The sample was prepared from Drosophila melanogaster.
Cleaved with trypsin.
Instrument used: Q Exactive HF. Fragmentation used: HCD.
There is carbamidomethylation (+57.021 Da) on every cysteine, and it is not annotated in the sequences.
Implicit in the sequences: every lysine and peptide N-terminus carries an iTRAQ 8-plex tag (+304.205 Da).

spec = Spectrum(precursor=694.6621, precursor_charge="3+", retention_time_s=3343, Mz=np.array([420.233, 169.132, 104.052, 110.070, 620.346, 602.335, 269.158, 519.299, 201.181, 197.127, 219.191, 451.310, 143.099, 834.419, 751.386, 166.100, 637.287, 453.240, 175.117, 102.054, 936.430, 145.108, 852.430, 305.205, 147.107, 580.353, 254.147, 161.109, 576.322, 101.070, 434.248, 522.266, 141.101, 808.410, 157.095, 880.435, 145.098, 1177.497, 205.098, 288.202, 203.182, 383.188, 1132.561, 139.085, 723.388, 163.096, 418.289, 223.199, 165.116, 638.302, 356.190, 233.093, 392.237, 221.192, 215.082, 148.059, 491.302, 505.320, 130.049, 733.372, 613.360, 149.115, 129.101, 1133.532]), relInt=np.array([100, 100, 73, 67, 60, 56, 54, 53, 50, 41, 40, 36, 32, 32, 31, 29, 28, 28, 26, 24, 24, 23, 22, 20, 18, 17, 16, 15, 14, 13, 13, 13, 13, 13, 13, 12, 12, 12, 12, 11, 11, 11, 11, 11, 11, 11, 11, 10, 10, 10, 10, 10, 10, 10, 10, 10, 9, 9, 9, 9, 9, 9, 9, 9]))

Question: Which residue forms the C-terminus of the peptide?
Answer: Leucine or isoleucine (L/I)

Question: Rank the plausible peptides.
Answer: DVTMTPVGEIDS[Phospho]PSHI
Chance of being right: 98%

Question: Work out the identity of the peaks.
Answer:
102.054,imm E
104.052,imm M
110.070,imm H
129.101,internal-VG-CO
157.095,internal-VG
169.132,internal-PV-CO
197.127,internal-PV
205.098,internal-TM-CO
215.082,internal-TM-H2O
233.093,internal-TM
254.147,internal-PVG
269.158,y2
356.190,y3
383.188,internal-PVGE
392.237,a1
420.233,b1
453.240,y4
491.302,a2
519.299,b2
522.266,y5-H3PO4
602.335,b3-H2O
620.346,b3
637.287,y6-H3PO4
723.388,a4
733.372,b4-H2O
751.386,b4
834.419,b5-H2O
852.430,b5
936.430,y9-H3PO4
1132.561,y11-H3PO4

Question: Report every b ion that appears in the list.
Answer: b1, b2, b3, b4 and b5.

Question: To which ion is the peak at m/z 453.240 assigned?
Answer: The ion at m/z 453.240 is y4, corresponding to the last 4 residues (PSHI), charge 1+.

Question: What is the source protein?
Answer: Casein kinase II subunit beta' (CkIIbeta2, O96863), residues 204 to 219.